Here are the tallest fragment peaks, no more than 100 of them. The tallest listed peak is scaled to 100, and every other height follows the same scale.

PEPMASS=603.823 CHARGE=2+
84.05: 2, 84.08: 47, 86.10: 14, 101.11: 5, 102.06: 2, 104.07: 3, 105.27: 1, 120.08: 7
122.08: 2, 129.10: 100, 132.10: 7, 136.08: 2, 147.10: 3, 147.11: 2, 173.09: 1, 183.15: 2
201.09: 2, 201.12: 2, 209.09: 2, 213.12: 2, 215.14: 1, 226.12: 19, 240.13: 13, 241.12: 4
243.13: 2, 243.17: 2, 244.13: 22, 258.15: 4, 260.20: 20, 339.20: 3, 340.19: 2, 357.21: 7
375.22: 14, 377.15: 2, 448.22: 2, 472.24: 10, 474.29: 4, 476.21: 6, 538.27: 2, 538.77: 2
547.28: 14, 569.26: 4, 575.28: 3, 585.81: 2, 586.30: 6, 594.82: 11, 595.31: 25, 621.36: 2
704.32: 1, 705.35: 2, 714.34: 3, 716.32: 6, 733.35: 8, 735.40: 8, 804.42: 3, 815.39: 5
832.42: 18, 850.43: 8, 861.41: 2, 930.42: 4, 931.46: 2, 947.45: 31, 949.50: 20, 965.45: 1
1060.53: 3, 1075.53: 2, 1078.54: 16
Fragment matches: 84.05 = immonium E-H2O; 84.08 = immonium K-NH3; 86.10 = immonium L/I; 101.11 = a1; 102.06 = immonium E; 120.08 = immonium F; 132.10 = y1; 240.13 = b2-H2O; 241.12 = b2-NH3; 243.17 = y2-NH3; 244.13 = DK internal; 258.15 = b2; 260.20 = y2; 339.20 = b3-H2O; 340.19 = b3-NH3; 357.21 = b3; 375.22 = y3; 377.15 = DNF internal; 472.24 = b4; 474.29 = y4; 476.21 = VDNF internal; 538.27 = b9(2+); 569.26 = b5-NH3; 594.82 = p-H2O(2+); 595.31 = p-NH3(2+); 621.36 = y5; 716.32 = b6-NH3; 733.35 = b6; 735.40 = y6; 804.42 = a7; 815.39 = b7-NH3; 832.42 = b7; 850.43 = y7; 930.42 = b8-NH3; 947.45 = b8; 949.50 = y8; 1060.53 = y9-H2O; 1075.53 = b9; 1078.54 = y9
Suggested sequence: KEVDNFVDKL
Confidence: very high, 99%
Formula: C54H87N13O18; Bond coverage: 9 of 9; Taxon: Homo sapiens; Precursor neutral mass: 1205.631 Da

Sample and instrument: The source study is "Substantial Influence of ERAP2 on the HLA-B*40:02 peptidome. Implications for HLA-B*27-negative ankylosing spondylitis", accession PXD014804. The sample was obtained from Homo sapiens. The study asks how the aminopeptidase ERAP2 shapes the peptide repertoire presented by HLA-B*40:02, an MHC class I allele linked to ankylosing spondylitis. HLA-B*40:02-bound peptides from wild-type and CRISPR ERAP2-knockout C1R-B*40:02 transfectant cells were compared by label-free quantitative LC-MS/MS, with three independent preparations per cell line. Recorded for this sample: strain: HMy2.C1R transfected with HLA-B*40:02; material: B lymphoblastoid cells; extract: HLA class I-bound peptides (W6/32 immunoaffinity, acid elution). Digestion enzyme: none used. Measured on Q Exactive (HCD).